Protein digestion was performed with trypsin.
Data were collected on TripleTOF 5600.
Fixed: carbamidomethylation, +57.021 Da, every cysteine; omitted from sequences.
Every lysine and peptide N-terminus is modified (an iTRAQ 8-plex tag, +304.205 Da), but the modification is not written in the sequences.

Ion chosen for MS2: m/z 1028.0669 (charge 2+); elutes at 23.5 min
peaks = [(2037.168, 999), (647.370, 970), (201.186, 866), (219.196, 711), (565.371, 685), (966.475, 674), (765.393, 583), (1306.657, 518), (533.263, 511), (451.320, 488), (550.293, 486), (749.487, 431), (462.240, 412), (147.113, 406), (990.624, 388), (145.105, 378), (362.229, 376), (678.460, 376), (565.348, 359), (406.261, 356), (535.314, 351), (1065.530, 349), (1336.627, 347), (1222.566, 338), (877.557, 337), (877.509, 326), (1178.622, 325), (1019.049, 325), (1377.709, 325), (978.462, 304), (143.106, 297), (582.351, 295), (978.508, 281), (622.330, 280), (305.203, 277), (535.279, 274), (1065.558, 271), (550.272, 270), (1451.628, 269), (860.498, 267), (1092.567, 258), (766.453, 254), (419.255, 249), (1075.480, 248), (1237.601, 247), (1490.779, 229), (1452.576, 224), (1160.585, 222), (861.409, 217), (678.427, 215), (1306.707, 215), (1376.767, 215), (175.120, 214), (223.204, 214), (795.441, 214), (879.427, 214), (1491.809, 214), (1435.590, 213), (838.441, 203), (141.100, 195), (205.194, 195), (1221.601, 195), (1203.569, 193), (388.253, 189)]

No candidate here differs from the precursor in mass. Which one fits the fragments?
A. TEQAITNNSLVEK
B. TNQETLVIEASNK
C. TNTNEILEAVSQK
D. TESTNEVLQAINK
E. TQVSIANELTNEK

D
Counting the matched b and y ions gives 4 for A, 4 for B, 2 for C, 15 for D and 3 for E.

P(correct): 99%
Peak assignments:
451.32  y1
565.37  y2
678.46  y3
749.49  y4
877.56  y5
990.62  y6
406.26  b1
535.31  b2
622.33  b3
966.48  b6
1065.53  b7
1178.62  b8
1306.66  b9
1377.71  b10
1490.78  b11
860.50  y5-NH3
1160.59  b8-H2O
1019.05  precursor-H2O++